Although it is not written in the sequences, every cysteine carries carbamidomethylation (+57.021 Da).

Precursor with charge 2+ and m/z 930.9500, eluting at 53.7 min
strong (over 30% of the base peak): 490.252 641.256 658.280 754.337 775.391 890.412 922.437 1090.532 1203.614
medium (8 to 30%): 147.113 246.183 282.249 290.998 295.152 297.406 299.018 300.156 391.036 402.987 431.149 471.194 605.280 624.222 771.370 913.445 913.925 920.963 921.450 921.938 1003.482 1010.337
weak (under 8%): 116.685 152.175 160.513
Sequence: NSDNNLLSLDGLDN[+0.9840]EVK (high, 99%)
Mods: deamidation on N14
Calculated monoisotopic mass: 1859.8749 Da
Mass error: +5.7 ppm
Explained intensity: 73%
Species: Homo sapiens
Observed mass: 1859.885 Da
Residues whose order the peaks leave open: N1-N4, N5-L6, S8-L9, G11-L12, N14-E15
Explained peaks: 147.11 y1, 246.18 y2, 431.15 b4, 490.25 y4, 605.28 y5, 641.26 b6-17, 658.28 b6, 754.34 b7-17, 771.37 b7, 775.39 y7, 890.41 y8, 921.94 precursor-18^2+, 922.44 precursor-17^2+, 1090.53 y10, 1203.61 y11

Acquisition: Sample source (organism): Homo sapiens. Digested with trypsin. Fragmentation technique: HCD.